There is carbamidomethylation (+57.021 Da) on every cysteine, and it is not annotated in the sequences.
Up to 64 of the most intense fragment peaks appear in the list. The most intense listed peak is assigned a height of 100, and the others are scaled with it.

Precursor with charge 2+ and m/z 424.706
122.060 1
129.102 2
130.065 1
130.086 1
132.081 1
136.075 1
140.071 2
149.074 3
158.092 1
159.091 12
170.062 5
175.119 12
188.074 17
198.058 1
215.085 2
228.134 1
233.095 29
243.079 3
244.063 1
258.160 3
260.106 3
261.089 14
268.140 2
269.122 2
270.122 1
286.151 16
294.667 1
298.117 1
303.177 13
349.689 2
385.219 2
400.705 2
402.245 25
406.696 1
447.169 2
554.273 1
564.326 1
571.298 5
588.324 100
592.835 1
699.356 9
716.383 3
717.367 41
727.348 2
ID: MQ(+0.98)WVQR 99%
Modifications: deamidation on Q2
Molecular formula: C37H57N11O10S
Protein: Probable thioesterase PNKD (PNKD, Q8N490)
Residues the ladder does not order: none
Ion assignments: 175.12 y1, 303.18 y2, 402.25 y3, 588.32 y4, 294.67 y4(2+), 717.37 y5, 261.09 b2, 447.17 b3, 158.09 y1-NH3, 286.15 y2-NH3, 385.22 y3-NH3, 571.30 y4-NH3, 243.08 b2-H2O, 244.06 b2-NH3, 233.10 a2, 228.13 int. VQ, 159.09 imm. W

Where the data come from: Sample source (organism): Homo sapiens. The proteins were cleaved with trypsin. The technique used to fragment the peptides was HCD.